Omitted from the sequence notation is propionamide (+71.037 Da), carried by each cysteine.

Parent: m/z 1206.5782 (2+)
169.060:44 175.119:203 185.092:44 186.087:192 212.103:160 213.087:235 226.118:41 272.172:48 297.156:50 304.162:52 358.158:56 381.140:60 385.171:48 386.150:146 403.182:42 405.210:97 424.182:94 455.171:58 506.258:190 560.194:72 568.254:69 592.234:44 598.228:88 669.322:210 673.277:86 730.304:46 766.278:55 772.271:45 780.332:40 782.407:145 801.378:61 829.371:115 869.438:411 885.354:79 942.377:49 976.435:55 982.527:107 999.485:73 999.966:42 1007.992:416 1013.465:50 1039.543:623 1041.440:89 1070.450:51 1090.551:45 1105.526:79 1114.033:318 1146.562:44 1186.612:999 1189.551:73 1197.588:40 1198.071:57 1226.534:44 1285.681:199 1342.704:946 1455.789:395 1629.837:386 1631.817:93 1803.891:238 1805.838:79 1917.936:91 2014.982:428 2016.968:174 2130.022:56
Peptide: ANPDPNCCLGVFGLSLYTTER
How sure: very high
Could also be: nothing close
Modifications: only the fixed ones | Precursor mass error: +7.0 ppm | Cleavages seen: 19 of 20 | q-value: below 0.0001 | Species: Homo sapiens | Observed mass: 2411.142 Da | Stretches of unproven order: A1-N2
Fragment ions: 1186.612: y10 | 1342.704: y12 | 1039.543: y9 | 2014.982: y17 | 1007.992: y17++ | 869.438: y7 | 1455.789: y13 | 1629.837: y14 | 1114.033: y19++ | 1803.891: y15 | 213.087: internal-PD | 669.322: y5 | 175.119: y1 | 1285.681: y11 | 186.087: b2 | 506.258: y4 | 212.103: internal-NP | 386.150: internal-PNC | 782.407: y6 | 982.527: y8 | 405.210: y3 | 424.182: internal-NPDP | 1917.936: y16 | 598.228: internal-PDPNC | 673.277: internal-PNCCL | 1105.526: y19-NH3++ | 999.485: y17-NH3++ | 560.194: internal-PNCC | 381.140: b4-NH3 | 1198.071: precursor-NH3++ | 2130.022: y18 | 766.278: b7-NH3 | 304.162: y2 | 1070.450: b9 | 730.304: internal-PNCCLG | 592.234: b6-NH3 | 169.060: b2-NH3 | 1226.534: b11 | 185.092: internal-PD-CO

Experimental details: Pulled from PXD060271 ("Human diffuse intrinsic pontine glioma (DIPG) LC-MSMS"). The sample was obtained from Homo sapiens. Digestion of the proteins employed trypsin. Recorded with HCD fragmentation (instrument: Q Exactive HF).